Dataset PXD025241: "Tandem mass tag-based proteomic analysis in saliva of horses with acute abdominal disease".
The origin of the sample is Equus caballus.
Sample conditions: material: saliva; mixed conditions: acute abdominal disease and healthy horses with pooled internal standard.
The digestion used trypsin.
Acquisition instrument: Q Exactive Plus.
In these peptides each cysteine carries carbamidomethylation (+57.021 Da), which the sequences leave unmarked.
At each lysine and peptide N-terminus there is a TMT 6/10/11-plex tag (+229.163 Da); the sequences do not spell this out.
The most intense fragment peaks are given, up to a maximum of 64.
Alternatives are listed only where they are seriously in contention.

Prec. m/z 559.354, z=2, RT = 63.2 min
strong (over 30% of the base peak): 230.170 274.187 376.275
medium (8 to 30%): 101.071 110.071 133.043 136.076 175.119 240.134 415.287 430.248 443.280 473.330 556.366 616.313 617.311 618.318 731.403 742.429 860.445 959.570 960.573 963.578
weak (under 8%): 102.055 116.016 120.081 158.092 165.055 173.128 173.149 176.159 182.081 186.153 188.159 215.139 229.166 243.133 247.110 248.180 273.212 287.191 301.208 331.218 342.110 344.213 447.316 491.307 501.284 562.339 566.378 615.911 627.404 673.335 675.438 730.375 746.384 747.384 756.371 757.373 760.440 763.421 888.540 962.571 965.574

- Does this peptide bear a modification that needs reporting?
  No, none.

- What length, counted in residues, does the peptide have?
  It contains 7 residues.

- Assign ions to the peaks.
  376.275 (y1) | 562.339 (y3) | 287.191 (b1) | 344.213 (b2) | 443.280 (b3) | 556.366 (b4) | 627.404 (b5) | 742.429 (b6) | 415.287 (a3) | 230.170 (intact tag)

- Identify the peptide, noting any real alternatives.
  GGVIADK 0.98

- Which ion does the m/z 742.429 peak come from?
  The peak at m/z 742.429 comes from b6, that is, the first 6 residues (GGVIAD), charge 1+.

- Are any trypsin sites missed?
  None present.

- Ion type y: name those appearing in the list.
  y1 and y3.

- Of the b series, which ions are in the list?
  b1, b2, b3, b4, b5 and b6.